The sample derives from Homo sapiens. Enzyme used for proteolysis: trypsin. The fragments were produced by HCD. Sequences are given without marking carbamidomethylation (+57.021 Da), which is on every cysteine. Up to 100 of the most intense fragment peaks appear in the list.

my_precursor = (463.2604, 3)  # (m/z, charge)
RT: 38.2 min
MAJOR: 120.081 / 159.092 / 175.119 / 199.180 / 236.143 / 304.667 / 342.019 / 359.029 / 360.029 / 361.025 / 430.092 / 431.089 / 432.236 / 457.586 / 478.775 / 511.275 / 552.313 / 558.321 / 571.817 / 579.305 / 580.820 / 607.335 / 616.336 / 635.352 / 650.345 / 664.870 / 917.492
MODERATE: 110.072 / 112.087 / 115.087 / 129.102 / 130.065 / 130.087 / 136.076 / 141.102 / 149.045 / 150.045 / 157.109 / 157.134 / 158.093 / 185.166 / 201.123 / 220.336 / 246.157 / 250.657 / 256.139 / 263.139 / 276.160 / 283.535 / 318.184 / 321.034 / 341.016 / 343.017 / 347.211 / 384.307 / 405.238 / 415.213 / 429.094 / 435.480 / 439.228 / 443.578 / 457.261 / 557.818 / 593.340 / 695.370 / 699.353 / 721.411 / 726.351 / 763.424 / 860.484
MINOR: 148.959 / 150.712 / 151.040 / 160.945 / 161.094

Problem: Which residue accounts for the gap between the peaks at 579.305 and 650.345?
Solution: Difference 71.040, in line with alanine (A) (residue mass 71.037).

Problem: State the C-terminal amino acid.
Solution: R = arginine.

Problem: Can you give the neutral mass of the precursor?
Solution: Using (m/z − 1.00728) × 3, the mass is 1386.759 Da.

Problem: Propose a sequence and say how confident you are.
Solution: RASRGPIAFWAR
Probability correct: 0.99

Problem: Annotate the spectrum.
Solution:
175.12	y1
246.16	y2
432.24	y3
579.31	y4
650.35	y5
763.42	y6
860.48	y7
917.49	y8
580.82	y10^2
616.34	y11^2
158.09	b3^2
236.14	b4^2
405.24	b8^2
478.78	b9^2
571.82	b10^2
607.34	b11^2
157.11	y1-H2O
415.21	y3-NH3
511.28	b5-NH3
256.14	b5-NH3^2
304.67	b6-NH3^2
721.41	b7-NH3
457.26	precursor-H2O^3
457.59	precursor-NH3^3
112.09	R-NH3 immonium
120.08	F immonium
159.09	W immonium

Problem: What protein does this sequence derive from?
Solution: Melanoma-associated antigen D2 (MAGED2, Q9UNF1), residues 216 to 227.

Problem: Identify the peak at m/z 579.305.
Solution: The peak at m/z 579.305 is assigned to y4, which represents the last 4 residues (FWAR), charge 1+.

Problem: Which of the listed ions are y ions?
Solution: y1, y2, y3, y4, y5, y6, y7, y8, y10 and y11.

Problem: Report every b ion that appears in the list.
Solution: b3, b4, b8, b9, b10 and b11.